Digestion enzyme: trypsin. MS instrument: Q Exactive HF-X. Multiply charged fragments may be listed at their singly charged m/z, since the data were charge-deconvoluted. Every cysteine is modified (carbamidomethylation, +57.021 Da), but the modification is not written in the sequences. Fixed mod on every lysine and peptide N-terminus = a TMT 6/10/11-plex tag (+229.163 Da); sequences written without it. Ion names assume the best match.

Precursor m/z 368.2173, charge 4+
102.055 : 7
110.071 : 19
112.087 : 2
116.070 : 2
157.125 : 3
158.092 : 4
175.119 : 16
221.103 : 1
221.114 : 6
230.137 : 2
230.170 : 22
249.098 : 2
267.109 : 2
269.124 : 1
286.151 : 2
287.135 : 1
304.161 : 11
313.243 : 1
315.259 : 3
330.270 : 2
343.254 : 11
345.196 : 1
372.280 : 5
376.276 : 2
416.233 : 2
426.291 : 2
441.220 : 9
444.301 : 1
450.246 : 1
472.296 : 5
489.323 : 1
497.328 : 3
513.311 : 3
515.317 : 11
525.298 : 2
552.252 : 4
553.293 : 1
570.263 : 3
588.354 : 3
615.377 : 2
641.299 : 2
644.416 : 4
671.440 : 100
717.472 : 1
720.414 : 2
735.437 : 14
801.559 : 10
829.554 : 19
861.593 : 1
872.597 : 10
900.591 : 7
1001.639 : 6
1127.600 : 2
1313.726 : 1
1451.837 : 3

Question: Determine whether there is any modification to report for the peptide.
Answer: No.

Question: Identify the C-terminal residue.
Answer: Arginine, R.

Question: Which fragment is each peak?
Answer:
ion	m/z
tag ion	230.170
b3	829.554
imm(H)	110.071
y1	175.119
y2	304.161
b5^2	515.317
b1	343.254
a4	872.597
a3	801.559
y3	441.220
b4	900.591
imm(E)	102.055
y3^2	221.114
b2	472.296
y4-H2O	552.252
y1-NH3	158.092
a1	315.259
y4	570.263
y7	1127.600
imm(R-NH3)	112.087
y5	641.299
y2-H2O	286.151
a2	444.301
y2-NH3	287.135

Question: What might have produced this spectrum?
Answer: {"LEKAEHER": "99%"}

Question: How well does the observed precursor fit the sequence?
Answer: Against the calculated m/z of 368.2174, the error is -0.2 ppm.

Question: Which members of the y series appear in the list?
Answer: y1, y2, y3, y4, y5 and y7.

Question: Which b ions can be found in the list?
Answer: b1, b2, b3, b4 and b5.

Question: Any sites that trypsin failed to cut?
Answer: The missed-cleavage count is 1, with no cut after K3.